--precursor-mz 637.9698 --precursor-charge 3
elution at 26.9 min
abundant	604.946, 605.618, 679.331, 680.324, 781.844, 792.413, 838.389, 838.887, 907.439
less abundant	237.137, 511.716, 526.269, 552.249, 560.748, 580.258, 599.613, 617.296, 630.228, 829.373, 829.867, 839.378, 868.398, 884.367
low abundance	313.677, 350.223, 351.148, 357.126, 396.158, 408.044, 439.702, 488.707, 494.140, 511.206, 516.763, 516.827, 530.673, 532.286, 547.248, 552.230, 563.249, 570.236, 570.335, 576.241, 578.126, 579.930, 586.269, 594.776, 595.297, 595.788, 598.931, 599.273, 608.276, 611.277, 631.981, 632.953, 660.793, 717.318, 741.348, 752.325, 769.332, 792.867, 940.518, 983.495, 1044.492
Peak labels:
580.26,y5
679.33,y6 +V
792.41,y7 +I
907.44,y8 +D
1044.49,y9 +H
594.78,y11(2+) +GS
717.32,y13(2+) +NM
781.84,y14(2+) +E
838.39,y15(2+) +L
604.95,y16(3+) +H
237.14,b2 +VH
350.22,b3 +L
868.40,b8
560.75,b10(2+) +HD
617.30,b11(2+) +I
586.27,y11-17(2+)
829.37,y15-18(2+)
829.87,y15-17(2+)
552.23,b10-17(2+)
608.28,b11-18(2+)
838.89,y15(2+) isotope
Hits:
1) VHLENMGSHDIVD[Dehydrated]GNHR: 0.80
2) something else: 0.20
Measured neutral mass: 1910.888 Da

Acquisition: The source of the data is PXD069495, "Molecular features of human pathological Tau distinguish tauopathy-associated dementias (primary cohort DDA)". Species: Homo sapiens. Protease: trypsin. Analysis was carried out on timsTOF Pro.